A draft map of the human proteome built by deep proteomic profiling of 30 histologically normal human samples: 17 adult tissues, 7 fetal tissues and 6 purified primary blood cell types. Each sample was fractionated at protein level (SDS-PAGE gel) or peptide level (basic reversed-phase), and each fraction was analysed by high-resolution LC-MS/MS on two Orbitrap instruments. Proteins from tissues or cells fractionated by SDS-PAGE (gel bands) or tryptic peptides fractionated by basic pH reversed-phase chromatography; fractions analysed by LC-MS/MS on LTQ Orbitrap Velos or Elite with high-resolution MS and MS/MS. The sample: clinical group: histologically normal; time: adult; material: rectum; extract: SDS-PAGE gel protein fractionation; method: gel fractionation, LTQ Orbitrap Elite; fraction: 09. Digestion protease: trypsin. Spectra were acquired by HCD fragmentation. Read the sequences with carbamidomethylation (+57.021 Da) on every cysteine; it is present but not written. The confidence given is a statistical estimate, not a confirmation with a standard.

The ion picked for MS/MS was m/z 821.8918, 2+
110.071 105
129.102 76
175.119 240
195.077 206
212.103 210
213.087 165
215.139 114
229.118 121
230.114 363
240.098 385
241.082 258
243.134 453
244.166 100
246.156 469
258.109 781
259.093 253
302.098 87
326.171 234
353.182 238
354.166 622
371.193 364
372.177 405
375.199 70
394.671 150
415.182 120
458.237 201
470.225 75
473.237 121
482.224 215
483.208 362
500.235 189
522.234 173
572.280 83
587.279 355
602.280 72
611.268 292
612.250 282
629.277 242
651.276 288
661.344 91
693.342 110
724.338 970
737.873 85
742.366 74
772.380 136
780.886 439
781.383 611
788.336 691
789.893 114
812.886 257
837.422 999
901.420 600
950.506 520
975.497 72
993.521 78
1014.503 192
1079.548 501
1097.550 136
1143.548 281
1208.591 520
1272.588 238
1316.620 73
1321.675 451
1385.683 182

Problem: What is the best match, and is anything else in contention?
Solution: QELEEILHEM(+15.99)EAR
Certainty: confident, 99%

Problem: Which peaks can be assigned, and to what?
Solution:
- 175.12: y(1)
- 246.16: y(2)
- 375.20: y(3)
- 522.23: y(4)
- 651.28: y(5)
- 788.34: y(6)
- 394.67: y(6)^2
- 901.42: y(7)
- 1014.50: y(8)
- 1143.55: y(9)
- 572.28: y(9)^2
- 1272.59: y(10)
- 1385.68: y(11)
- 693.34: y(11)^2
- 258.11: b(2)
- 371.19: b(3)
- 500.24: b(4)
- 629.28: b(5)
- 742.37: b(6)
- 458.24: y(4)-64
- 587.28: y(5)-64
- 724.34: y(6)-64
- 837.42: y(7)-64
- 950.51: y(8)-64
- 1079.55: y(9)-64
- 1208.59: y(10)-64
- 1321.68: y(11)-64
- 661.34: y(11)-64^2
- 240.10: b(2)-18
- 241.08: b(2)-17
- 353.18: b(3)-18
- 354.17: b(3)-17
- 482.22: b(4)-18
- 483.21: b(4)-17
- 611.27: b(5)-18
- 612.25: b(5)-17
- 230.11: a(2)
- 789.89: p-64^2
- 812.89: p-18^2
- 215.14: int. EL-28
- 243.13: int. EL
- 259.09: int. EE
- 372.18: int. ELE
- 110.07: imm(H)

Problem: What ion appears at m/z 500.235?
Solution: The ion b(4) accounts for m/z 500.235: the first 4 residues (QELE), charge 1+.

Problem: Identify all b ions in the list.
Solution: b2, b3, b4, b5 and b6.